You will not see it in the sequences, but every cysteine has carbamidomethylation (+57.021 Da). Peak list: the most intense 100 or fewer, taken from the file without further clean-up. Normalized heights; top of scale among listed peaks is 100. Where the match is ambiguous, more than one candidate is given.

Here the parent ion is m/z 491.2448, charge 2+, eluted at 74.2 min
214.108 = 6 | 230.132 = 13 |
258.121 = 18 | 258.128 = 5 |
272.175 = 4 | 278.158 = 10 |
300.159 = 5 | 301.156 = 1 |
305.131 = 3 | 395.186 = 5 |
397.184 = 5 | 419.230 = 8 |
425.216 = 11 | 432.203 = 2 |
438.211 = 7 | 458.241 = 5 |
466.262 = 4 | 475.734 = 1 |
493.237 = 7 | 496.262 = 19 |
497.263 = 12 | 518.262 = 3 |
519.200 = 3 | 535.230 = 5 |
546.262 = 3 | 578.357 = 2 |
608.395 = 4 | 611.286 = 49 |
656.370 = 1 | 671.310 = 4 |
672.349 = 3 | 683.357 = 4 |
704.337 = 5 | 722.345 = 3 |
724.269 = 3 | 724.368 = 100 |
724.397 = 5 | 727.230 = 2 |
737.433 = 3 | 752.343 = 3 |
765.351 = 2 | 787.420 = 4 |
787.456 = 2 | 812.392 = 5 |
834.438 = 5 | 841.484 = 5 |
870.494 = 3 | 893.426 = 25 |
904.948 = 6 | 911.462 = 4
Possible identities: {"AWLDAFMK": "very high, 99%"}
Molecular formula: C47H68N10O11S; Error: -4.0 ppm; Cleavages seen: 5 of 7; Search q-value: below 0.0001; From protein: Exodeoxyribonuclease III Xth (Fjoh_0832, A5FLQ0); Protein positions: 176-183; Taxon: Flavobacterium johnsoniae; Measured neutral mass: 980.475 Da; Order taken from the database: A1-W2, M7-K8
Peaks accounted for: 230.132 = a2+; 258.121 = b2+; 278.158 = y2+; 425.216 = y3+; 496.262 = y4+; 497.263 = y4+ 13C; 611.286 = y5+; 704.337 = b6+; 724.368 = y6+; 893.426 = y7-NH3+

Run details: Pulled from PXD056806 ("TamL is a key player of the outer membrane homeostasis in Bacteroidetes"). This one is from Flavobacterium johnsoniae. Proteolysis was carried out with trypsin. MS/MS acquired on timsTOF Pro.